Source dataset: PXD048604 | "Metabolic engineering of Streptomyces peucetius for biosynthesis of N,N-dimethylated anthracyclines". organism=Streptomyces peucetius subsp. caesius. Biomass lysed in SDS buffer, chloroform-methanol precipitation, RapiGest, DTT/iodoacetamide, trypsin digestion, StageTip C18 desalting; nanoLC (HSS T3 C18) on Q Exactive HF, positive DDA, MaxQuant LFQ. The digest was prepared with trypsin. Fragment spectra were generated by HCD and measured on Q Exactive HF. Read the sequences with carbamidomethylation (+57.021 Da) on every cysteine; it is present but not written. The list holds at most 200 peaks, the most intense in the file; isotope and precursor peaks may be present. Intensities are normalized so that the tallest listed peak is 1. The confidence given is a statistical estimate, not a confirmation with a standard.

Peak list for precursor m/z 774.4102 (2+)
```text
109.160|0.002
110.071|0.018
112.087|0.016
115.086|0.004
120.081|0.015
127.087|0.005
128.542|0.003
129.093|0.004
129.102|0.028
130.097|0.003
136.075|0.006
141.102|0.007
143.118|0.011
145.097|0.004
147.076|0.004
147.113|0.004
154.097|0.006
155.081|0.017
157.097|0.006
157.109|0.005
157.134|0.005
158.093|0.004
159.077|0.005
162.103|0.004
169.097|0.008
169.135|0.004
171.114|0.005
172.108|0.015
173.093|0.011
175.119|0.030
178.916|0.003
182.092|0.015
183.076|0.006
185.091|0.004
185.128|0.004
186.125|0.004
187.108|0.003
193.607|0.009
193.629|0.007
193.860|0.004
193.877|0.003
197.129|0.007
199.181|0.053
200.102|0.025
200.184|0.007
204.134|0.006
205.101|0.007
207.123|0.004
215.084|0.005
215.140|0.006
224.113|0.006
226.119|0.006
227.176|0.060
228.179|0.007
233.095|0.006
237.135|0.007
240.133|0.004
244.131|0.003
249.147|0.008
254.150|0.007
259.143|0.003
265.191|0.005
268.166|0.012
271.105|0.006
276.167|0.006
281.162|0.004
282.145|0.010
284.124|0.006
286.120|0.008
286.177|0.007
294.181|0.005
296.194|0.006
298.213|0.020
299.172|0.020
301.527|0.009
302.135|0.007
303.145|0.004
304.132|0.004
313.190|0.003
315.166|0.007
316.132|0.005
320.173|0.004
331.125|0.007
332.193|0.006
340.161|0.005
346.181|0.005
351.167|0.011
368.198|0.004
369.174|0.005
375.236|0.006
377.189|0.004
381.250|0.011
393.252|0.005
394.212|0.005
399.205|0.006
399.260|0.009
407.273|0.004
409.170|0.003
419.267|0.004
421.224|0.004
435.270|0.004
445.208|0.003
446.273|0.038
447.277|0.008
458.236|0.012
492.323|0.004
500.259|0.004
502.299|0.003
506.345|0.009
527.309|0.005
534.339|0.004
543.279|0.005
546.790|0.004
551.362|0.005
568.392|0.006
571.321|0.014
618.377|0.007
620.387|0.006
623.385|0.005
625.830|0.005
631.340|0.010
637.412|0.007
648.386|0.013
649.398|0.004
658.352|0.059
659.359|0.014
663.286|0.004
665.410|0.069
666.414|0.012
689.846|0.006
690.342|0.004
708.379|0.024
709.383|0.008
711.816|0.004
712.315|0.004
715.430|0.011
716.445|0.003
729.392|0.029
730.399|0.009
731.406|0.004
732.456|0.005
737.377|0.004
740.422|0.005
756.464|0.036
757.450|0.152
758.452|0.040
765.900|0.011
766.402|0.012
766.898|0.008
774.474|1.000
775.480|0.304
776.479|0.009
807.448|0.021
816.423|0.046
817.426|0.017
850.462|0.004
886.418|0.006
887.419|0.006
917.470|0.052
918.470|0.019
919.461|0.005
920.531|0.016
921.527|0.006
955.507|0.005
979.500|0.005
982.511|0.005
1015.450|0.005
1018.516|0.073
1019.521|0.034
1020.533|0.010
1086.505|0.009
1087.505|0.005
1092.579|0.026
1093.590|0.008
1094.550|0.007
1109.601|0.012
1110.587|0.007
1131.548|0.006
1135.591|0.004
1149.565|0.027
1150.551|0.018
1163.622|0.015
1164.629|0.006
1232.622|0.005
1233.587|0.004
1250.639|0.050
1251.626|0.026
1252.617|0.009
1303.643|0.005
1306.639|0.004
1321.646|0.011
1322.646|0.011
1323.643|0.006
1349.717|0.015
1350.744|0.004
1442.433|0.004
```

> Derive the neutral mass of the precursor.
Applying (m/z − 1.00728) × 2 yields 1546.806 Da.

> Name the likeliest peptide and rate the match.
LLATMTTSAPDAVTR
Confidence: confident, 99%

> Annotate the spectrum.
112.087 -> immonium R-NH3; 157.109 -> y1-H2O; 158.093 -> y1-NH3; 175.119 -> y1; 199.181 -> a2; 200.184 -> a2 isotope; 227.176 -> b2; 228.179 -> b2 isotope; 259.143 -> y2-NH3; 268.166 -> internal LAT-H2O; 276.167 -> y2; 284.124 -> internal APD; 286.120 -> internal ATM-H2O; 286.177 -> internal LAT; 298.213 -> b3; 304.132 -> internal ATM; 375.236 -> y3; 381.250 -> b4-H2O; 399.260 -> b4; 446.273 -> y4; 447.277 -> y4 isotope; 658.352 -> y6; 659.359 -> y6 isotope; 729.392 -> y7; 730.399 -> y7 isotope; 731.406 -> y7 2nd isotope; 765.900 -> parent-NH3++; 766.402 -> parent-NH3++ isotope; 766.898 -> parent-NH3++ 2nd isotope; 816.423 -> y8; 817.426 -> y8 isotope; 917.470 -> y9; 918.470 -> y9 isotope; 1018.516 -> y10; 1019.521 -> y10 isotope; 1020.533 -> y10 2nd isotope; 1131.548 -> y11-H2O; 1149.565 -> y11; 1233.587 -> y12-NH3; 1303.643 -> y13-H2O; 1321.646 -> y13; 1322.646 -> y13 isotope; 1323.643 -> y13 2nd isotope

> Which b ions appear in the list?
b2, b3 and b4.